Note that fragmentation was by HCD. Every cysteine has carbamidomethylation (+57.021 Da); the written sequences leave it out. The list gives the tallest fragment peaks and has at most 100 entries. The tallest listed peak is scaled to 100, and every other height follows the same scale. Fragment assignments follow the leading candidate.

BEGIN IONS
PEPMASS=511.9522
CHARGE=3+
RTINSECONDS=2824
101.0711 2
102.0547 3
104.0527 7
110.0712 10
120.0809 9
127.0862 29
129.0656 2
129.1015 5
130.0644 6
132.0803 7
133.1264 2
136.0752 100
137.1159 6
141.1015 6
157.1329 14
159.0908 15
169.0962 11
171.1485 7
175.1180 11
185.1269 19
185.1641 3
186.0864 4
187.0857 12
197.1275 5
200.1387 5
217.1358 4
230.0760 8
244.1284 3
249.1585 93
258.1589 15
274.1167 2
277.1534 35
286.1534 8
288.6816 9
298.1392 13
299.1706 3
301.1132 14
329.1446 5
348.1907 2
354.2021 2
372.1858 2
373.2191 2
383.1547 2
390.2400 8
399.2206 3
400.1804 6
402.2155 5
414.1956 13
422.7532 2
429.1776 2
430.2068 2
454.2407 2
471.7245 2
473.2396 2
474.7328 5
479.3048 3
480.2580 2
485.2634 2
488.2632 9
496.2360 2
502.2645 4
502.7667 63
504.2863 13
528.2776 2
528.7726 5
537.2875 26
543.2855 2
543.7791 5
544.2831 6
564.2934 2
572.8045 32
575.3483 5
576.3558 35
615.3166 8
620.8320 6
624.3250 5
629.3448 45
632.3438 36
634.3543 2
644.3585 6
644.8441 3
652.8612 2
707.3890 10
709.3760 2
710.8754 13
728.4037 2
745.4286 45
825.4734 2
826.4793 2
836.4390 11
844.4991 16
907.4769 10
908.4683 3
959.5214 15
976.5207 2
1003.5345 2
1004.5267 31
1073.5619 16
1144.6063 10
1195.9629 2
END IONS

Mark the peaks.
mz,ion
101.0711,imm(Q)
136.0752,imm(Y)
157.1329,int LA-CO
175.1180,y1
185.1269,int LA
186.0864,int AN
230.0760,int ND
249.1585,a2
277.1534,b2
299.1706,int LAN
301.1132,int AND
329.1446,int NDV
348.1907,int YLA
373.2191,y6++
390.2400,b3
400.1804,int ANDV
414.1956,int LAND
422.7532,y7++
480.2580,y8++
504.2863,y4
528.2776,y9-H2O++
528.7726,y9-NH3++
537.2875,y9++
564.2934,y10-NH3++
572.8045,y10++
615.3166,y5-NH3
620.8320,y11-NH3++
629.3448,y11++
632.3438,y5
710.8754,y12++
728.4037,y6-NH3
745.4286,y6
826.4793,y7-H2O
844.4991,y7
959.5214,y8
1073.5619,y9
1144.6063,b10

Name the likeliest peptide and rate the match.
LYLANDVIQNSKR, 0.99